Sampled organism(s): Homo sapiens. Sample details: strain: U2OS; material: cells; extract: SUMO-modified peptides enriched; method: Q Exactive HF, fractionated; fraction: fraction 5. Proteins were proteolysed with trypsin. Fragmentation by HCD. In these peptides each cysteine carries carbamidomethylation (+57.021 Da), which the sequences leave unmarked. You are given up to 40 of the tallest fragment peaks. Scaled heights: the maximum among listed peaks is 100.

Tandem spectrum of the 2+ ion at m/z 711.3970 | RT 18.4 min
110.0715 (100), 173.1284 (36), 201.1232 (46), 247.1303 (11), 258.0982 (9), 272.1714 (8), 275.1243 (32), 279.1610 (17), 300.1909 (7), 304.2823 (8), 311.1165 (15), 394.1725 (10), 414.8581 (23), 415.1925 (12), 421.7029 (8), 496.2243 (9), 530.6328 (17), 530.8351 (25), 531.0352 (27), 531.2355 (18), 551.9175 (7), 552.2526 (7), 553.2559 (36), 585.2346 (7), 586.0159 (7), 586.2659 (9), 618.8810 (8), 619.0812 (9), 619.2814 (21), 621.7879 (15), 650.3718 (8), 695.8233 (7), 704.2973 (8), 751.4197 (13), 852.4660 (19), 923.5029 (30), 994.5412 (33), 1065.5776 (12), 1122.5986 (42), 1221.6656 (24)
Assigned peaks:
y6	650.37
y7	751.42
y8	852.47
y9	923.50
y10	994.54
y11	1065.58
y12	1122.60
y13	1221.67
b2	201.12
b3	300.19
a2	173.13
Sequences that fit:
#1 TVVGAAATTTTVTTK (0.99)
Modified residues: none
Elemental formula: C60H108N16O23
Monoisotopic mass: 1420.7773 Da
Matched intensity: 36%
Bonds covered: 8 of 14
Protein: Homeodomain-interacting protein kinase 1 (HIPK1, Q86Z02)
Measured neutral mass: 1420.779 Da
Order not shown by the fragments: T1-V2, T10-K15